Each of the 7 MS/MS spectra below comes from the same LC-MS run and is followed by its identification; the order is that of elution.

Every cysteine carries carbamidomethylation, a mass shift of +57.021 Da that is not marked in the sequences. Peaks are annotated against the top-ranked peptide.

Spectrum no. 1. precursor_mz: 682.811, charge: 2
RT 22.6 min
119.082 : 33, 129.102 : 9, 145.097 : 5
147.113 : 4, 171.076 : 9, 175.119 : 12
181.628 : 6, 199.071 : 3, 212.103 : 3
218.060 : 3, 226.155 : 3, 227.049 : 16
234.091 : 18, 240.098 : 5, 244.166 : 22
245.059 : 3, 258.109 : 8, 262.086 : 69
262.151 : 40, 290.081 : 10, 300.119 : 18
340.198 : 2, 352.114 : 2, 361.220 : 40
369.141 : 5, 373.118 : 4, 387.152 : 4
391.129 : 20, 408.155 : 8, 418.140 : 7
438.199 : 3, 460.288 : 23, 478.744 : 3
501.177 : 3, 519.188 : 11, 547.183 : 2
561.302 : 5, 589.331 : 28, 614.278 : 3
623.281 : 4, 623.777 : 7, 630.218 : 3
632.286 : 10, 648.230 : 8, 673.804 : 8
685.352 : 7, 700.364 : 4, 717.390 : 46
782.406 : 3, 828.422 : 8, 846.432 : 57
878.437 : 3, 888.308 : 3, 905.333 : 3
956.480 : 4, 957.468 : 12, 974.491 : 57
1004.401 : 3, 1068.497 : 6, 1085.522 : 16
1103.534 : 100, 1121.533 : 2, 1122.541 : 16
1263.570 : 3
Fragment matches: {"175.119": "y1 +R", "262.151": "y2 +S", "361.220": "y3 +V", "460.288": "y4 +V", "589.331": "y5 +E", "717.390": "y6 +Q", "846.432": "y7 +E", "974.491": "y8 +Q", "1103.534": "y9 +E", "1263.570": "y10 +C", "632.286": "y10^2+", "262.086": "b2 +TC", "391.129": "b3 +E", "519.188": "b4 +Q", "648.230": "b5 +E", "905.333": "b7 +QE", "1004.401": "b8 +V", "700.364": "y6-17", "828.422": "y7-18", "956.480": "y8-18", "957.468": "y8-17", "478.744": "y8-18^2+", "1085.522": "y9-18", "623.281": "y10-18^2+", "623.777": "y10-17^2+", "373.118": "b3-18", "501.177": "b4-18", "630.218": "b5-18", "888.308": "b7-17", "234.091": "a2", "673.804": "p-18^2+", "240.098": "int. EQ-18", "258.109": "int. EQ", "290.081": "int. CE", "369.141": "int. EQE-18", "387.152": "int. EQE", "418.140": "int. CEQ", "547.183": "int. CEQE"}
Best hit: TCEQEQEVVSR
Assignment confidence: 99%
Formula: C53H89N17O23S; Matched intensity: 77%; Neutral mass: 1363.607 Da

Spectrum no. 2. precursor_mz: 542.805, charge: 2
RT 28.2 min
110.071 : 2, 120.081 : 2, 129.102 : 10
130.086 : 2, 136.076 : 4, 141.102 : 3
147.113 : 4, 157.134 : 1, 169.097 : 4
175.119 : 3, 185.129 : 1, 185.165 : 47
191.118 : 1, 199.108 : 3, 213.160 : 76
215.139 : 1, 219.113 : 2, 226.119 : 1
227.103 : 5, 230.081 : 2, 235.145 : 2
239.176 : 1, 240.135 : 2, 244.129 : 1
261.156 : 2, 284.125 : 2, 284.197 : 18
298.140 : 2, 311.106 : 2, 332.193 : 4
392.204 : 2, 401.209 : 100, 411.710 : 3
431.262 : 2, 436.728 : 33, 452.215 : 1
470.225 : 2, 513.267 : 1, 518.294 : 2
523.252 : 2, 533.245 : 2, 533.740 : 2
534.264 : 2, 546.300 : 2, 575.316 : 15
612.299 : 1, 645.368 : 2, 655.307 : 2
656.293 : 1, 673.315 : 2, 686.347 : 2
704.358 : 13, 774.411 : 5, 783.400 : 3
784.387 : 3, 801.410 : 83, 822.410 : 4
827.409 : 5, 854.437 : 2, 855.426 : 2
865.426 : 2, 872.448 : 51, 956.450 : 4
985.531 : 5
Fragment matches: {"175.119": "y1 +R", "872.448": "y7", "436.728": "y7^2+", "985.531": "y8 +L", "213.160": "b2 +VL", "854.437": "y7-18", "855.426": "y7-17", "185.165": "a2", "199.108": "int. EP-28", "227.103": "int. EP", "244.129": "int. DK", "470.225": "int. DKEP"}
Best hit: VLLDDKEPR
Assignment confidence: 90%
Formula: C47H81N13O16; Matched intensity: 40%; Neutral mass: 1083.595 Da

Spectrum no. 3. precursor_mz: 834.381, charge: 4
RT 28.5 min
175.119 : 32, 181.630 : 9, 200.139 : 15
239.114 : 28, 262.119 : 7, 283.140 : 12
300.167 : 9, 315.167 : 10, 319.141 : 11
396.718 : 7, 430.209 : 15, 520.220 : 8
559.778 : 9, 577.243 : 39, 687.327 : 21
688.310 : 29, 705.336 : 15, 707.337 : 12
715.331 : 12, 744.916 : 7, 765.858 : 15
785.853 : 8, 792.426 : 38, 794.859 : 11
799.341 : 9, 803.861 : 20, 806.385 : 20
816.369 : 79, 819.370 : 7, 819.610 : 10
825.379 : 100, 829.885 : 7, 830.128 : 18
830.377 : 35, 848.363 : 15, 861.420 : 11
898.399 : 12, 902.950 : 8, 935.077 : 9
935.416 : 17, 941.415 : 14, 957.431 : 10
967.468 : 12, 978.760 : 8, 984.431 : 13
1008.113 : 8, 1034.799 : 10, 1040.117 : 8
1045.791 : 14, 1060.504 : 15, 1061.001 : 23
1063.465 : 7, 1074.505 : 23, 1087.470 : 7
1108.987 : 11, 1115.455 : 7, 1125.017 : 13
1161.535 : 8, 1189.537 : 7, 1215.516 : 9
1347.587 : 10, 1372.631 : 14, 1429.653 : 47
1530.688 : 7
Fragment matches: {"792.426": "y7", "396.718": "y7^2+", "559.778": "y10^2+ +PND", "902.950": "y16^2+", "967.468": "y17^2+ +E", "1060.504": "y19^2+ +GE", "707.337": "y19^3+", "1125.017": "y20^2+ +E", "1189.537": "y21^2+ +E", "898.399": "y24^3+ +GEE", "1045.791": "y28^3+", "200.139": "b2 +AK", "957.431": "b9", "1215.516": "b11 +EE", "1108.987": "b20^2+", "848.363": "b23^3+ +PND", "935.077": "b25^3+ +PY", "1063.465": "b29^3+", "829.885": "p-18^4+", "830.128": "p-17^4+", "315.167": "int. NLS", "830.377": "p-17^4+ iso1", "935.416": "b25^3+ iso1", "1061.001": "y19^2+ iso1"}
Best hit: AKNAEQGEEEEGEEEDGRTKPNDPYANLSK
Assignment confidence: 90%
Formula: C136H212N40O58; Matched intensity: 31%; Source protein: ATP-binding cassette sub-family F member 1 (Abcf1, A0A9J7J6T0); Neutral mass: 3333.495 Da

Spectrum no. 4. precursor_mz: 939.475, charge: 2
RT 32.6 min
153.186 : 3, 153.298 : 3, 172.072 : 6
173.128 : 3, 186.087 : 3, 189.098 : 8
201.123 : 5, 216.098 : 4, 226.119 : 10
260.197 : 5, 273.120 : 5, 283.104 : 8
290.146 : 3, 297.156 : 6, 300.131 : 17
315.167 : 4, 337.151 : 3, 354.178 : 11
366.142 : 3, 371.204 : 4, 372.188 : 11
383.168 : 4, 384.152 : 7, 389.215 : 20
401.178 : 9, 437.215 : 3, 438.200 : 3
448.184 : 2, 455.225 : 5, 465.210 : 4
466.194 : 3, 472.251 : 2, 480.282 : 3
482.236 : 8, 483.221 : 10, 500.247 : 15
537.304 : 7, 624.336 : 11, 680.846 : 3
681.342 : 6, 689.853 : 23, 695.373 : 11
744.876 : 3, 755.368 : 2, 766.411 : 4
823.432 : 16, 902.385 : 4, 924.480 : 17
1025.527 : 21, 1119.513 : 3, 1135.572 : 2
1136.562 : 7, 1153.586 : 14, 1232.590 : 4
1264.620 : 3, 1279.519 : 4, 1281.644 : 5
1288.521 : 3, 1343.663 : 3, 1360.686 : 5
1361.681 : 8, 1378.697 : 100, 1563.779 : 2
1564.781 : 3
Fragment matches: {"260.197": "y2 +IK", "480.282": "y4 +GY", "537.304": "y5 +G", "624.336": "y6 +S", "695.373": "y7 +A", "766.411": "y8 +A", "823.432": "y9 +G", "924.480": "y10 +T", "1025.527": "y11 +T", "1153.586": "y12 +Q", "1281.644": "y13 +Q", "1378.697": "y14 +P", "689.853": "y14^2+", "1563.779": "y16 +GQ", "201.123": "b2 +VT", "315.167": "b3 +N", "372.188": "b4 +G", "500.247": "b5 +Q", "1135.572": "y12-18", "1136.562": "y12-17", "1264.620": "y13-17", "1360.686": "y14-18", "1361.681": "y14-17", "680.846": "y14-18^2+", "681.342": "y14-17^2+", "744.876": "y15-18^2+", "297.156": "b3-18", "354.178": "b4-18", "482.236": "b5-18", "483.221": "b5-17", "173.128": "a2", "472.251": "a5", "172.072": "int. NG", "186.087": "int. GQ", "216.098": "int. TN", "226.119": "int. QP", "273.120": "int. TNG", "300.131": "int. NGQ", "401.178": "int. TNGQ", "455.225": "int. PQQT", "1564.781": "y16 iso1"}
Best hit: VTNGQPQQTTGAASGGYIK
Assignment confidence: 99%
Formula: C79H128N24O29; Matched intensity: 80%; Neutral mass: 1876.935 Da

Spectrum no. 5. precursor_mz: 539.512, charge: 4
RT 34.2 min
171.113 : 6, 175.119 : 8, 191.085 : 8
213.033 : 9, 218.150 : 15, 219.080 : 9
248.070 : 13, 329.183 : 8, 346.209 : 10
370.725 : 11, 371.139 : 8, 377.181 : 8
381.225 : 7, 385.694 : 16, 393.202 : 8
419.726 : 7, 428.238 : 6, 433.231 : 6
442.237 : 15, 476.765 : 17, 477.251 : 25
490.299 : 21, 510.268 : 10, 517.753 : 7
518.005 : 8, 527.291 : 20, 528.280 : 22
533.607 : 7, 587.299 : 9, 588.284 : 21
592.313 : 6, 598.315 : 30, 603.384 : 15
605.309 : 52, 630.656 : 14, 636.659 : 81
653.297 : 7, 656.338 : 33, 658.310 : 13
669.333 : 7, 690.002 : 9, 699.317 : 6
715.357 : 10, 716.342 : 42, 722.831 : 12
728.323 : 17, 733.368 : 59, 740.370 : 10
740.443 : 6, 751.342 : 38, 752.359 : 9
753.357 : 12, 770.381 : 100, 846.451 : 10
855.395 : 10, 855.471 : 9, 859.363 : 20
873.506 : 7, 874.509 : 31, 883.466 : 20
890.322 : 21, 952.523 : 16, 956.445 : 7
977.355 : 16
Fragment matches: {"175.119": "y1 +R", "490.299": "y4 +TIT", "603.384": "y5 +L", "740.443": "y6 +H", "370.725": "y6^2+", "855.471": "y7 +D", "428.238": "y7^2+", "952.523": "y8 +P", "476.765": "y8^2+", "527.291": "y9^2+ +T", "442.237": "y12^3+ +AAE", "598.315": "y16^3+", "636.659": "y17^3+ +D", "690.002": "y18^3+ +C", "517.753": "y18^4+", "248.070": "b2 +SC", "419.726": "y7-17^2+", "518.005": "y18^4+ iso1"}
Best hit: SCDSRPQAAETPDHLTITR
Assignment confidence: 99%
Formula: C87H143N29O33S; Matched intensity: 27%; Neutral mass: 2154.019 Da
Probably mixed in: ERLEQNLQQMQAK (3+), giving y2 218.150, y3 346.209, y4 477.251, b4 528.280, y5 605.309, b5 656.338, y6 733.368, b6 770.381, y7 846.451, b7 883.466

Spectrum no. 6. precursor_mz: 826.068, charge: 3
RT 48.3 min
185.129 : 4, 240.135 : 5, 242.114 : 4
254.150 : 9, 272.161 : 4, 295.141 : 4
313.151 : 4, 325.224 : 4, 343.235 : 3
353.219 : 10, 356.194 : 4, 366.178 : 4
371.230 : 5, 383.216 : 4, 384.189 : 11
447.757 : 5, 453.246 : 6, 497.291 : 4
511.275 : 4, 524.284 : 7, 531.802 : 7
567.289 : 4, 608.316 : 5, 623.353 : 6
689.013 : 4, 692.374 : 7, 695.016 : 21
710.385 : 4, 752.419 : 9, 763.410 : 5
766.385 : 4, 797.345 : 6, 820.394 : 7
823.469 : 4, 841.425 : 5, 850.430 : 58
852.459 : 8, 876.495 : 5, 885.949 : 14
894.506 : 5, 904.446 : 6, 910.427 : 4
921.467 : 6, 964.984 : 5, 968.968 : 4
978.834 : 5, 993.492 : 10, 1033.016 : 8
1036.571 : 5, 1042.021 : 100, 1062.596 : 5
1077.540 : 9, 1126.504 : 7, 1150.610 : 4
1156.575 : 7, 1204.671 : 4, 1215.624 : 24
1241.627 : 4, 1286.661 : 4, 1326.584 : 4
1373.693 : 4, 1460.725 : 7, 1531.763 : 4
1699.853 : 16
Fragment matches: {"383.216": "y3 +AHR", "511.275": "y4 +Q", "752.419": "y6 +QL", "1036.571": "y9 +GNI", "1150.610": "y10 +N", "567.289": "b5", "797.345": "b7 +DD", "910.427": "b8 +L", "1126.504": "b10 +TD", "1326.584": "b12 +AE", "820.394": "p-17^3+"}
Best hit: RPSPEDDLTDAENGNIQLQAHR
Assignment confidence: 90%
Formula: C101H162N34O39; Matched intensity: 11%; Neutral mass: 2475.182 Da
Probably mixed in: LASVPAGGAVAVSAAPGSAAPAASSAPAAAEEKKDEK (4+), giving b2 185.129, b3 272.161, b4 371.230, b10 823.469, b11 894.506, y11 1215.624, y12 1286.661, y13 1373.693, y14 1460.725, y15 1531.763, y17 1699.853

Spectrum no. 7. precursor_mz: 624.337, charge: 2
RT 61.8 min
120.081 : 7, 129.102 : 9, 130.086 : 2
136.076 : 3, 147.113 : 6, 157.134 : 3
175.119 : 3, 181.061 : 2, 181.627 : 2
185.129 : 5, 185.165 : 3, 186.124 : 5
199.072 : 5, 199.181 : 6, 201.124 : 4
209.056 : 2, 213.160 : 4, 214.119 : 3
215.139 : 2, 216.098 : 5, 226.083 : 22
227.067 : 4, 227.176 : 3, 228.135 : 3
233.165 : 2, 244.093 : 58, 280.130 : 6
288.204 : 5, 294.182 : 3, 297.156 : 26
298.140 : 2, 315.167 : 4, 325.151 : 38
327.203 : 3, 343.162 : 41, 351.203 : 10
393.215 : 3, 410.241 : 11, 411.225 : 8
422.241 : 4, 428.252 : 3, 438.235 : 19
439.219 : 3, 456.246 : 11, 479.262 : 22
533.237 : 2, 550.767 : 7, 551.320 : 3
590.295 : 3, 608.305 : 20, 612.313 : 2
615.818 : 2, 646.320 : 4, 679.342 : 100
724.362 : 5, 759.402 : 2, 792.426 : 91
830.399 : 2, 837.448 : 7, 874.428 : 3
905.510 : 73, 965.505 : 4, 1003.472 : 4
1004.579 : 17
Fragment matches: {"147.113": "y1 +K", "294.182": "y2 +F", "351.203": "y3 +G", "422.241": "y4 +A", "479.262": "y5 +G", "608.305": "y6 +E", "679.342": "y7 +A", "792.426": "y8 +I", "905.510": "y9 +L", "1004.579": "y10 +V", "244.093": "b2 +EN", "343.162": "b3 +V", "456.246": "b4 +L", "129.102": "y1-18", "130.086": "y1-17", "590.295": "y6-18", "226.083": "b2-18", "227.067": "b2-17", "325.151": "b3-18", "438.235": "b4-18", "439.219": "b4-17", "551.320": "b5-18", "216.098": "a2", "315.167": "a3", "428.252": "a4", "615.818": "p-17^2+", "157.134": "int. IA-28", "185.129": "int. IA", "185.165": "int. VL-28", "186.124": "int. NV-28", "199.181": "int. LI-28", "213.160": "int. VL", "214.119": "int. NV", "227.176": "int. LI", "327.203": "int. NVL", "120.081": "immonium F"}
Best hit: ENVLIAEGAGFK
Assignment confidence: 99%
Formula: C56H90N14O18; Matched intensity: 82%; Neutral mass: 1246.659 Da

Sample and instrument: Material from Cricetulus griseus was analysed. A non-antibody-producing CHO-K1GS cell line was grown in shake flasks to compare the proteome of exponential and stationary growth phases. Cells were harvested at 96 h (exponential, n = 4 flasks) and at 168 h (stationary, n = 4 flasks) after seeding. The sample: strain: CHO-K1GS (non-antibody producing); material: cell pellet; medium: CD FortiCHO with 4 mM L-glutamine; treatment: cycloheximide before harvest; dose: 100 µg/ml for 5 min; time: 96 h (exponential phase). The digest was prepared with trypsin. For these measurements the instrument was Orbitrap Eclipse and fragmentation was done by HCD.